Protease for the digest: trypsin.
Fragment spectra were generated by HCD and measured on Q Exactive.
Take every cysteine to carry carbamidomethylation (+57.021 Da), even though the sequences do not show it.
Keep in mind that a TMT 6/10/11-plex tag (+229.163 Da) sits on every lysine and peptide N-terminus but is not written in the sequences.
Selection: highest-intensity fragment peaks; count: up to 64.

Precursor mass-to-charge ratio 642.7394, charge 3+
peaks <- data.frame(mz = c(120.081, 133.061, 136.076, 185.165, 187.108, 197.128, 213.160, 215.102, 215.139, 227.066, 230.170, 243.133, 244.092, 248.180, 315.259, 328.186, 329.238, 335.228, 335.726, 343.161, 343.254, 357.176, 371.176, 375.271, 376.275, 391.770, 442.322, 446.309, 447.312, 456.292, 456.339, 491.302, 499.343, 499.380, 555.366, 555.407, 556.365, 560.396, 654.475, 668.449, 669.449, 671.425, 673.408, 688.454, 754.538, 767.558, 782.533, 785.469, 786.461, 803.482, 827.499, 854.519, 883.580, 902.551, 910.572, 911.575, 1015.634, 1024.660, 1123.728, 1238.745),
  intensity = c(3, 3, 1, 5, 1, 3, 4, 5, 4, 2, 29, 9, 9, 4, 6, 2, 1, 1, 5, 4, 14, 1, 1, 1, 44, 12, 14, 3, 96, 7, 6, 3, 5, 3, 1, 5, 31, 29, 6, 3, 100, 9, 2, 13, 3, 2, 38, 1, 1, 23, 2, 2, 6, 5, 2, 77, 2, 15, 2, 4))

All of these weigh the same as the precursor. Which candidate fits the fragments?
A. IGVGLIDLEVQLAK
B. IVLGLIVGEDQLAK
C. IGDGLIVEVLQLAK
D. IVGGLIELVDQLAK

D, which is IVGGLIELVDQLAK.

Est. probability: 99%
Fragment annotation: 376.275 y1 | 447.312 y2 | 560.396 y3 | 688.454 y4 | 803.482 y5 | 902.551 y6 | 1015.634 y7 | 343.254 b1 | 442.322 b2 | 499.343 b3 | 556.365 b4 | 669.449 b5 | 782.533 b6 | 911.575 b7 | 1024.660 b8 | 1123.728 b9 | 1238.745 b10 | 671.425 y4-NH3 | 785.469 y5-H2O | 786.461 y5-NH3 | 315.259 a1 | 754.538 a6 | 883.580 a7 | 185.165 int. LV-CO | 187.108 int. VD-CO | 213.160 int. LV | 215.102 int. VD | 215.139 int. IE-CO | 243.133 int. IE | 244.092 int. DQ | 328.186 int. LVD | 343.161 int. VDQ | 357.176 int. DQL | 230.170 whole tag